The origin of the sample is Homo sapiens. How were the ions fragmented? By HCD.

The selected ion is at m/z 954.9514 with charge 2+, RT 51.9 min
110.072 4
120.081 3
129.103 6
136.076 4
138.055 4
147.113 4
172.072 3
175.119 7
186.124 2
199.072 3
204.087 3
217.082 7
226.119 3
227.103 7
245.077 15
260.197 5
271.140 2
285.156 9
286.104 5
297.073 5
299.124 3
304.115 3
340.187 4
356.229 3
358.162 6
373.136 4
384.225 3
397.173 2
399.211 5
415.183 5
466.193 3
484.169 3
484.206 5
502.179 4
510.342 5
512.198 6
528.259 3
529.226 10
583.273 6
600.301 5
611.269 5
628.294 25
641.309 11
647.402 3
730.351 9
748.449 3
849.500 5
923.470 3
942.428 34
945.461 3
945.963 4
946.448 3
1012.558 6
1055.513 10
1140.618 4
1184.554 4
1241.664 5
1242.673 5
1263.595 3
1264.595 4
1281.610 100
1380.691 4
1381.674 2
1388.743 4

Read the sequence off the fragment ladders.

The 2+ precursor at m/z 954.9514 corresponds to a neutral mass of 1907.888 Da.

Reading the y ions from the C-terminus, with water plus a proton (19.018) as the start:
y1 175.119: +156.101 = R
y3 399.211: +224.092 = a gap consistent with H + S
y4 528.259: +129.048 = E
y6 730.351: +202.092 = a gap consistent with A + M, or T + T
y8 942.428: +212.077 = a gap consistent with D + P
y9 1055.513: +113.085 = L/I
y10 1184.554: +129.041 = E
y11 1281.610: +97.056 = P
y12 1380.691: +99.081 = V
Taking the last y ion from MH+ leaves 528.20 = a gap of unknown composition

Beginning at a proton (1.007), read the b ions from the N-terminus:
b2 245.077: +244.070 = a gap consistent with D + E, or M(+15.99) + P
b3 358.162: +113.085 = L/I
b4 415.183: +57.021 = G
b5 529.226: +114.043 = N
b6 628.294: +99.068 = V

Putting the steps together: {244.070}LGNVPEL{212.077}{202.092}E{224.092}R. This is not a full sequence. I and L are not distinguished.

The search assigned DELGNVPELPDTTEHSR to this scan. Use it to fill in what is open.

244.070: DE, 244.070 by calculation
212.077: PD, 212.080 by calculation
202.092: TT, 202.095 by calculation
224.092: HS, 224.091 by calculation
The peptide's calculated mass is 1907.886 Da.

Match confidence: 0.99
Annotated peaks:
175.119 → y1
399.211 → y3
528.259 → y4
730.351 → y6
942.428 → y8
1055.513 → y9
1184.554 → y10
1281.610 → y11
641.309 → y11(2+)
1380.691 → y12
245.077 → b2
358.162 → b3
415.183 → b4
529.226 → b5
628.294 → b6
397.173 → b4-18
512.198 → b5-17
611.269 → b6-17
217.082 → a2
600.301 → a6
172.072 → int. GN
227.103 → int. PE
271.140 → int. GNV
285.156 → int. LGN
340.187 → int. PEL
384.225 → int. LGNV
110.072 → imm H